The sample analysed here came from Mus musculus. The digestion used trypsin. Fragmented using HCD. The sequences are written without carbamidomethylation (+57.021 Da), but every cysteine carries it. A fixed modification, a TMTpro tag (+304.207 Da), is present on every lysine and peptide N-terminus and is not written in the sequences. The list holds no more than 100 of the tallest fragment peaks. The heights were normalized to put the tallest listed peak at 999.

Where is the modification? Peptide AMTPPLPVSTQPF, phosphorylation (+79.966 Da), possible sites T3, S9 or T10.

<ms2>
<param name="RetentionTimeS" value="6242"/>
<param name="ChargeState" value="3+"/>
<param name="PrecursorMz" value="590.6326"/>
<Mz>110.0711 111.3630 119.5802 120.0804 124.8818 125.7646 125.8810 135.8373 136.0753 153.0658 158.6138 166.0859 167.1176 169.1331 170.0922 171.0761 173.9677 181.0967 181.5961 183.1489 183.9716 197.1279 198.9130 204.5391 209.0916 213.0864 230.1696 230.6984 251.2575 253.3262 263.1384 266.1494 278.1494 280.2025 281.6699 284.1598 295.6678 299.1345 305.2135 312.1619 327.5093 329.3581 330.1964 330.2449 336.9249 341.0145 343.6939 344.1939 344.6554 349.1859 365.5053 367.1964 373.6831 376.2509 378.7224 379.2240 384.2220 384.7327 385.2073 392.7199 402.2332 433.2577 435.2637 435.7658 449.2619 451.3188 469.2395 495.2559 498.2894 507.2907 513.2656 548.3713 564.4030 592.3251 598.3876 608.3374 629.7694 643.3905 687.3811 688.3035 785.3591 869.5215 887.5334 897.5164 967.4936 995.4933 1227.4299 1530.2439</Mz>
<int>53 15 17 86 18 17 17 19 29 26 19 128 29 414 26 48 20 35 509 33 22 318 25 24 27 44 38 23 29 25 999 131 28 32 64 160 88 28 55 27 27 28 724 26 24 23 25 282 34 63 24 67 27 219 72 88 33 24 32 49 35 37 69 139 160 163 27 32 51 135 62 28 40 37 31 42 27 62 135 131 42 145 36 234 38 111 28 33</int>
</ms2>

Modified at T3: AMT[+79.9663]PPLPVSTQPF. Agreement with b3 at 688.3035, b4 at 785.3591 and b6 at 995.4933 is found for T3 but not for S9. b3 at 688.3035, b4 at 785.3591 and b6 at 995.4933 will fit T3 but will not fit T10.

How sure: 0.99
Assignments: 120.0804 -> imm. F | 166.0859 -> y1 | 263.1384 -> y2 | 266.1494 -> PVS-H2O internal | 284.1598 -> PVS internal | 305.2135 -> whole tag | 376.2509 -> b1 | 385.2073 -> PVST internal | 507.2907 -> b2 | 513.2656 -> PVSTQ internal | 687.3811 -> b4-H3PO4 | 688.3035 -> b3 | 785.3591 -> b4 | 897.5164 -> b6-H3PO4 | 967.4936 -> a6 | 995.4933 -> b6